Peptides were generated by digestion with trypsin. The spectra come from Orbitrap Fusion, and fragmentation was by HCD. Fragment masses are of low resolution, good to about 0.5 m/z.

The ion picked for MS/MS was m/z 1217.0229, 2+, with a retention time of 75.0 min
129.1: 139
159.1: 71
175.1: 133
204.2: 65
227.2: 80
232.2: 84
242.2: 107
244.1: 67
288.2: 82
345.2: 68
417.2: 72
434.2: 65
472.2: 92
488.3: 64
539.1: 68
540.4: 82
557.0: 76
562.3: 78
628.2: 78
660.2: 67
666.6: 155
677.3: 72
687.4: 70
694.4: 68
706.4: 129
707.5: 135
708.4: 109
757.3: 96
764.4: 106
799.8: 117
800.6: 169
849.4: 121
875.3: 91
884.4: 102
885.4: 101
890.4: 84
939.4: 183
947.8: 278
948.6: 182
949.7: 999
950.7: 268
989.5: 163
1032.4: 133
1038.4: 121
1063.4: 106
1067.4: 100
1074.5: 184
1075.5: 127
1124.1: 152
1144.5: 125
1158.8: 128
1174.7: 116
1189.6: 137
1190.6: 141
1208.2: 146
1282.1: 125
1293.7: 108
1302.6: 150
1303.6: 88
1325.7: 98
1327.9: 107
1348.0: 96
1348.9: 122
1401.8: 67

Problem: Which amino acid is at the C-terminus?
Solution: Lysine, written K.

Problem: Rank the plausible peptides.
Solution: ADGDWDDQEVLDYFSDKESAK
Reliability: 0.99

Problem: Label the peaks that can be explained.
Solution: 129.1 -> y1-H2O, 227.2 -> b3-NH3, 244.1 -> b3, 288.2 -> y3-NH3, 417.2 -> y4-NH3, 434.2 -> y4, 562.3 -> y5, 660.2 -> b6, 677.3 -> y6, 757.3 -> b7-H2O, 764.4 -> y7, 875.3 -> a8, 1032.4 -> b9, 1074.5 -> y9, 1075.5 -> y9 isotope, 1124.1 -> y19²⁺, 1189.6 -> y10, 1208.2 -> parent-H2O²⁺, 1302.6 -> y11, 1303.6 -> y11 isotope, 1401.8 -> y12